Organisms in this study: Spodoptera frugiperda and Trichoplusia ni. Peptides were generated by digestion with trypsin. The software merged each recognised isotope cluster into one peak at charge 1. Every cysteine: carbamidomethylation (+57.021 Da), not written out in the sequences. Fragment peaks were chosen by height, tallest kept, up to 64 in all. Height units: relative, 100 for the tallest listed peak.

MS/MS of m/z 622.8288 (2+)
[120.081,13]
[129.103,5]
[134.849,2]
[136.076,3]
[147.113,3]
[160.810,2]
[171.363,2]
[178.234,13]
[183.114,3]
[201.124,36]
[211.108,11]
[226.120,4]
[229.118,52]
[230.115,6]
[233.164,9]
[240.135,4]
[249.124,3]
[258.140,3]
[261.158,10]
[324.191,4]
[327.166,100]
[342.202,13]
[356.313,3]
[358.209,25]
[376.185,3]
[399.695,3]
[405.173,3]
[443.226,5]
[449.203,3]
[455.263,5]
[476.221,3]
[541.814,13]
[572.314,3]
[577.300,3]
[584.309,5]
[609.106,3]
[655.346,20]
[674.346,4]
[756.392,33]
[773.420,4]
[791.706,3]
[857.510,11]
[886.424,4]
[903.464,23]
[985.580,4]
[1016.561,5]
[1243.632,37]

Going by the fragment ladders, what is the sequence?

In neutral form, the 2+ precursor at m/z 622.8288 has a mass of 1243.643 Da.

y series read C-terminus first; origin at water plus a proton (19.018):
y2 230.115: +211.097 = a mass that would fit N + P
y3 327.166: +97.051 = P
y4 455.263: +128.097 = K
y5 584.309: +129.046 = E
y6 655.346: +71.037 = A
y7 756.392: +101.046 = T
y8 903.464: +147.072 = F
y9 1016.561: +113.097 = L/I
Interval from the last y ion to the full peptide (MH+): 228.09 = a mass that would fit M + P, or N + N

b series, N-terminal end first, starting from the mass of a proton (1.007):
b2 229.118: +228.111 = a mass that would fit D + L/I, or E + V, or M + P
b3 342.202: +113.084 = L/I

Together the steps give <228.111>LFTAEKP<211.097>, with each open stretch written as its mass. L is written for L/I.

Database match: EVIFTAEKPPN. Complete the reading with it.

- EV: calculated 228.111, observed 228.111
- PN: calculated 211.096, observed 211.097
Peptide mass: 1243.645 Da (calculated).

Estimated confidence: secure, 99%
Explained peaks: 327.17 is y(3)+, 229.12 is b(2)+, 201.12 is a(2)+, 756.39 is y(7)+, 903.46 is y(8)+, 655.35 is y(6)+, 120.08 is imm. F, 342.20 is b(3)+, 211.11 is b(2)-H2O+, 230.12 is y(2)+, 455.26 is y(4)+, 443.23 is y(8)-H2O++, 1016.56 is y(9)+, 584.31 is y(5)+, 886.42 is y(8)-NH3+, 324.19 is b(3)-H2O+, 449.20 is int. FTAE, 249.12 is int. FT, 572.31 is b(5)-H2O+